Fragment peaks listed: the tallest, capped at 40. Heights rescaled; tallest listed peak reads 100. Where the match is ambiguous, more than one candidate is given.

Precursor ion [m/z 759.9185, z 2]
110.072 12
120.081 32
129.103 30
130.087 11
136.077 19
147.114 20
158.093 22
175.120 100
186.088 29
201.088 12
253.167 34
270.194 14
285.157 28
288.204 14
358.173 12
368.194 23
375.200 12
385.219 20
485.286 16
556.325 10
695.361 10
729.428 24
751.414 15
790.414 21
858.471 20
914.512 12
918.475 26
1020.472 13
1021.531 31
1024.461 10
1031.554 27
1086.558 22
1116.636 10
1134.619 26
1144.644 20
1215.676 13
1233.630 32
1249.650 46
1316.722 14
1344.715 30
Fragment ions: y1 (175.120), y3 (375.200), y6 (729.428), y7 (858.471), y8 (1021.531), y9 (1134.619), y10 (1249.650), b2 (270.194), b3 (385.219), b6 (790.414), b7 (918.475), b8 (1031.554), b9 (1144.644), b10 (1215.676), b11 (1344.715), y1-17 (158.093), y3-17 (358.173), b2-17 (253.167), b3-17 (368.194), a11 (1316.722), precursor-17^2+ (751.414), internal-AE (201.088), imm(Y) (136.077)
Best candidate: IRDLYEQIIAER (0.99)
Modifications: none
Formula: C67H111N19O21
Calculated monoisotopic mass: 1517.8202 Da
Precursor error: +1.5 ppm
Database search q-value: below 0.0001
Measured neutral mass: 1517.822 Da
Another precursor seems to contribute: NAVFGDSSALAPGGVR (2+, m/z 759.39): b2 (186.088), b3 (285.157), y5 (485.286), y6 (556.325), y10 (914.512), y12 (1086.558), y13 (1233.630)

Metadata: The digestion used trypsin. Precursors were fragmented using HCD.